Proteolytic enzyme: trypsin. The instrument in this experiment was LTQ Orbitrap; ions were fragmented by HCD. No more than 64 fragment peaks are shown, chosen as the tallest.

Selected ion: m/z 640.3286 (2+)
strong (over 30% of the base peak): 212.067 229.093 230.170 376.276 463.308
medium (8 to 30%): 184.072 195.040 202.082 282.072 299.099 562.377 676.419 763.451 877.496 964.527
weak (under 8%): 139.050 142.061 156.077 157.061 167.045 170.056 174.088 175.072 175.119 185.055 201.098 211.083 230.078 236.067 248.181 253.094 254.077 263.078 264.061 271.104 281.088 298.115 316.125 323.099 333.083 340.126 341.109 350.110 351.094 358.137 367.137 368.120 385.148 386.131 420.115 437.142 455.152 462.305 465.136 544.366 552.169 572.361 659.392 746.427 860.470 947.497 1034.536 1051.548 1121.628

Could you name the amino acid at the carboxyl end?
K, that is, lysine.

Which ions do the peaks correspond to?
376.276 is y1+ +K[+229.1629] | 463.308 is y2+ +S | 562.377 is y3+ +V | 676.419 is y4+ +N | 763.451 is y5+ +S | 877.496 is y6+ +N | 964.527 is y7+ +S | 229.093 is b2+ +NN | 316.125 is b3+ +S | 544.366 is y3-H2O+ | 659.392 is y4-NH3+ | 746.427 is y5-NH3+ | 860.470 is y6-NH3+ | 947.497 is y7-NH3+ | 1034.536 is y8-NH3+ | 211.083 is b2-H2O+ | 212.067 is b2-NH3+ | 298.115 is b3-H2O+ | 299.099 is b3-NH3+ | 385.148 is b4-H2O+ | 386.131 is b4-NH3+ | 201.098 is a2+ | 157.061 is internal SS-H2O | 174.088 is internal NS-CO | 175.072 is internal SS | 184.072 is internal NS-H2O | 202.082 is internal NS | 230.170 is whole tag

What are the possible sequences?
* NNSSNSNVSK[+229.1629] (confident)

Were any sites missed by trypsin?
No, none.

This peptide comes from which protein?
Bromodomain-containing protein 4 (BRD4, O60885), residues 576 to 585.